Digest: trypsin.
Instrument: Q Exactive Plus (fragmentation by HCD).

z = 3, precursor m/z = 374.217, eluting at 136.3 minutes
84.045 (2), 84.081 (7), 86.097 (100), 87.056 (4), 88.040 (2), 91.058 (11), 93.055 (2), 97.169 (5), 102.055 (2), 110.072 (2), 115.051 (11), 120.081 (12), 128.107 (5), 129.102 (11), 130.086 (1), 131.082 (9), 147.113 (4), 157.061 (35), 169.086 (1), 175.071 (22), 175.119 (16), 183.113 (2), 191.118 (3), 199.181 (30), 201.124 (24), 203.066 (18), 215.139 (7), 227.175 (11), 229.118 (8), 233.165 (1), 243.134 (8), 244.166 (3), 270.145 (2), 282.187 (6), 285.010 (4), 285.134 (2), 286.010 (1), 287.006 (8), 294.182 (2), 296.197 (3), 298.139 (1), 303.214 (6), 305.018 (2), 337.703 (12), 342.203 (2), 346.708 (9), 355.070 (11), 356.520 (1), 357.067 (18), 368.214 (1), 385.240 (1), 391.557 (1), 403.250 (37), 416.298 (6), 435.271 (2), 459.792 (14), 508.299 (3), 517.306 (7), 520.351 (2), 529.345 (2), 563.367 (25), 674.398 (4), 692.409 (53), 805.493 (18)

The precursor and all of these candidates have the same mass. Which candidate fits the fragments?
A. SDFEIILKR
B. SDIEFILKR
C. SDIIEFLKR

Option C, SDIIEFLKR. The b and y ions that match come to 6 for A, 8 for B and 12 for C.

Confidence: very high, 99%
Ion assignments: imm L/I = 86.097, y5+ = 692.409, y6++ = 403.250, int II-CO = 199.181, y4+ = 563.367, int DI-CO = 201.124, a2+ = 175.071, b2+ = 203.066, y6+ = 805.493, y1+ = 175.119, y7++ = 459.792, y5-H2O++ = 337.703, imm F = 120.081, int II = 227.175, y5++ = 346.708, int IE = 243.134, int DI = 229.118, int IE-CO = 215.139, y8++ = 517.306, imm K-NH3 = 84.081, y3+ = 416.298, y4++ = 282.187, y2+ = 303.214, y5-H2O+ = 674.398, y8-H2O++ = 508.299, int DII = 342.203, imm E = 102.055, imm D = 88.040, imm E-H2O = 84.045, precursor-H2O+++ = 368.214, b3-H2O+ = 298.139